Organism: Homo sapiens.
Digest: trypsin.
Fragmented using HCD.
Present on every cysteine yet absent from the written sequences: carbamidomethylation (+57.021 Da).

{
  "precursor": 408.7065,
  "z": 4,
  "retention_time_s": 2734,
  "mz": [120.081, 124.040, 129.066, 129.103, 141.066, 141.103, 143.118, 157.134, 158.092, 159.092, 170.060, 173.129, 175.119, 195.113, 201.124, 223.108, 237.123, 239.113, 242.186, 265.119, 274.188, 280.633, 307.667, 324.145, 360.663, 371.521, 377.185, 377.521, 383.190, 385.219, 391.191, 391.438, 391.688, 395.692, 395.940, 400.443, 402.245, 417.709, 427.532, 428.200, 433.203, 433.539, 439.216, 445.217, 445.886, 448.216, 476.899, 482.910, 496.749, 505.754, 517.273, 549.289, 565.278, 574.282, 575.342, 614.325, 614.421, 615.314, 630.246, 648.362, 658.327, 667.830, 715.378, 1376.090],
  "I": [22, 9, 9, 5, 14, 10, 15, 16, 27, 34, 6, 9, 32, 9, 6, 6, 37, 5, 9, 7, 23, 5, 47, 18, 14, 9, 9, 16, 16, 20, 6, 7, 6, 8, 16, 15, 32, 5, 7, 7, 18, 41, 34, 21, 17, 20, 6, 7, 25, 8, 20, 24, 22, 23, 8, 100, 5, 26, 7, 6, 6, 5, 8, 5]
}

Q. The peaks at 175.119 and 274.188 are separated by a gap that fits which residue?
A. The observed gap, 99.069, agrees with the residue mass of valine (V), 99.068.

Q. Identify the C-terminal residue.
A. R (arginine).

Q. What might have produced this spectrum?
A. NALWHTGHTPDQVR (prob. 99%)

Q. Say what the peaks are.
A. y1 = 175.119, y2 = 274.188, y3 = 402.245, y4 = 517.273, y5 = 614.325, y5^2 = 307.667, y6 = 715.378, y9^2 = 505.754, y10^2 = 574.282, y10^3 = 383.190, y11^3 = 445.217, y12^3 = 482.910, y3-NH3 = 385.219, y9-H2O^2 = 496.749, y10-H2O^2 = 565.278, a2 = 158.092, int(HT) = 239.113, int(WH) = 324.145, imm W = 159.092

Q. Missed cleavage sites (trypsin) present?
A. None were missed.

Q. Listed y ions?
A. y1, y2, y3, y4, y5, y6, y9, y10, y11 and y12.

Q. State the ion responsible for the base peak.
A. The peak at m/z 614.325 is the ion y5, which here means the last 5 residues (PDQVR), charge 1+.

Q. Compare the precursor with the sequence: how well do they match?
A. The theoretical value, m/z 408.7064, yields a relative error of +0.3 ppm.